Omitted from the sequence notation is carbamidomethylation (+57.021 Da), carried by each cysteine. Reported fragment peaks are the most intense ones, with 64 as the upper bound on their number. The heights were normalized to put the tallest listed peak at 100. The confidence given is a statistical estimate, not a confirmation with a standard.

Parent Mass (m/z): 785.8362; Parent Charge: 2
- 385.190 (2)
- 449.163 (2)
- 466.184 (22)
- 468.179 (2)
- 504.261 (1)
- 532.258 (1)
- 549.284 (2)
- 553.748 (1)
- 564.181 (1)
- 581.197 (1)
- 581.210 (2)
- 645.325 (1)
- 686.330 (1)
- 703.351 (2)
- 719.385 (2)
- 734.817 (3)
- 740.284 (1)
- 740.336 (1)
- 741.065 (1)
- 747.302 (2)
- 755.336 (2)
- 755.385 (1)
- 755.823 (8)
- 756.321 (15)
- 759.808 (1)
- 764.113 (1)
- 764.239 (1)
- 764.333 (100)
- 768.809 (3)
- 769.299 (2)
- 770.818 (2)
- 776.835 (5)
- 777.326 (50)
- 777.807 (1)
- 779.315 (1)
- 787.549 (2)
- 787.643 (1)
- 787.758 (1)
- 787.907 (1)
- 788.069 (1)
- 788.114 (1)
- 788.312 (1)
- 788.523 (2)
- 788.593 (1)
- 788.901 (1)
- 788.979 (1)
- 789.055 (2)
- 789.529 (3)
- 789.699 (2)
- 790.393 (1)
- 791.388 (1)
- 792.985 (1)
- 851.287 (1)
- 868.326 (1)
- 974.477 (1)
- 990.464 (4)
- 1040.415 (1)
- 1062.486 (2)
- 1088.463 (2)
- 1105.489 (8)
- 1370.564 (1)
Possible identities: {"RNNFK[+43.0058]SAEDCMR": "90%"}
Calculated mass: 1569.6776 Da
Matched intensity: 37%
Backbone bonds with an ion: 6 of 11
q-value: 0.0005
Precursor neutral mass: 1569.658 Da
Order not fixed by the main ion series: R1-N3, A7-E8, C10-R12
Peak labels:
385.190,b3+
449.163,y3-NH3+
466.184,y3+
504.261,a4+
532.258,b4+
564.181,y4-NH3+
581.210,y4+
686.330,b5-NH3+
703.351,b5+
776.835,p-H2O++
777.326,p-NH3++
790.393,b6+
851.287,y7-NH3+
868.326,y7+
990.464,b8+
1088.463,b9-NH3+
1105.489,b9+

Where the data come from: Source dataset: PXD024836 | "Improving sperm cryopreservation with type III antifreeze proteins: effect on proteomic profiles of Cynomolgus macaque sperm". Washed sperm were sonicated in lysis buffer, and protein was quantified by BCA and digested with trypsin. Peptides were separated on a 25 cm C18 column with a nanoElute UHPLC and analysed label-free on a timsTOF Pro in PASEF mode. The sample: organism: Macaca fascicularis; material: sperm. Cleaved with trypsin. The data come from timsTOF Pro.